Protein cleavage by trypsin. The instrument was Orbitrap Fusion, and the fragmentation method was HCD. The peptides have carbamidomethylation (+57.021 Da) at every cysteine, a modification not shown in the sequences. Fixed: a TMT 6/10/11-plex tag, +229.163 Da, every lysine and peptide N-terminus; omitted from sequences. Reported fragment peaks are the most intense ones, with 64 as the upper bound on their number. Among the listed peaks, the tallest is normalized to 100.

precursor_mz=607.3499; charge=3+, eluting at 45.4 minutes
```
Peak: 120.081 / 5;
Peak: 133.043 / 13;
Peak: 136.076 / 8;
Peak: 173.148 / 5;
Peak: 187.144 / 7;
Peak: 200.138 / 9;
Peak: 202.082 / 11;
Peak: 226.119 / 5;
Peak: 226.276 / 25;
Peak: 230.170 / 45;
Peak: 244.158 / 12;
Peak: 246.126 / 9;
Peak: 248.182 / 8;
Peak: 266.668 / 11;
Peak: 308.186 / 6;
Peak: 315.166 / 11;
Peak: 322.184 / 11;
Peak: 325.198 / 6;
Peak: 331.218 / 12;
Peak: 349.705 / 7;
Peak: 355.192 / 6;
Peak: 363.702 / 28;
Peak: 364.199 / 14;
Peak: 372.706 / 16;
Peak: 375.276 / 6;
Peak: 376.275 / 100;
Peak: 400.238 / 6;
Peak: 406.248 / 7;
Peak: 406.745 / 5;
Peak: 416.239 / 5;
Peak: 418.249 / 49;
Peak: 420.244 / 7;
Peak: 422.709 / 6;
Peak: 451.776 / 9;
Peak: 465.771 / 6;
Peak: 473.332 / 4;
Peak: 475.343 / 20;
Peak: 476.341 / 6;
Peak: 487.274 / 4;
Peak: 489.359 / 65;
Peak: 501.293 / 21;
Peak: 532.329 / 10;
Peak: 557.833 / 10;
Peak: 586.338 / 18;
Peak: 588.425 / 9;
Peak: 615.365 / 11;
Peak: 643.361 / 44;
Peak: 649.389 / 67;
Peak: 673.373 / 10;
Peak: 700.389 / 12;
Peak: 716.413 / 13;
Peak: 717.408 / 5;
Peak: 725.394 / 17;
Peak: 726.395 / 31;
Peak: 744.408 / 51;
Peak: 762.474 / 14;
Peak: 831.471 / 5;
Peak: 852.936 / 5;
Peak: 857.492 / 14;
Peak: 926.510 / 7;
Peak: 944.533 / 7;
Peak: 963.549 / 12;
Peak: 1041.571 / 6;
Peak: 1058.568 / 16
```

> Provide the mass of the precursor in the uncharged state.
Neutral mass: 1819.028 Da; formula: (m/z − 1.00728) × 3.

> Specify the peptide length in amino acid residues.
Residues: 12.

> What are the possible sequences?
{"TSPQTLSNLCLK": "99%"}

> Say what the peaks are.
ion	m/z
immonium C(cam)	133.04
int SN	202.08
int PQ	226.12
whole tag	230.17
int LSN	315.17
y3++	325.20
b1	331.22
y1	376.28
b2-H2O	400.24
b2	418.25
y2	489.36
a4	615.37
b4	643.36
y3	649.39
a5	716.41
b5-H2O	726.40
b5	744.41
y4	762.47
b6	857.49
b7-H2O	926.51
y6	963.55
b8	1058.57

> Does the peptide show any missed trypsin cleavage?
No missed cleavages.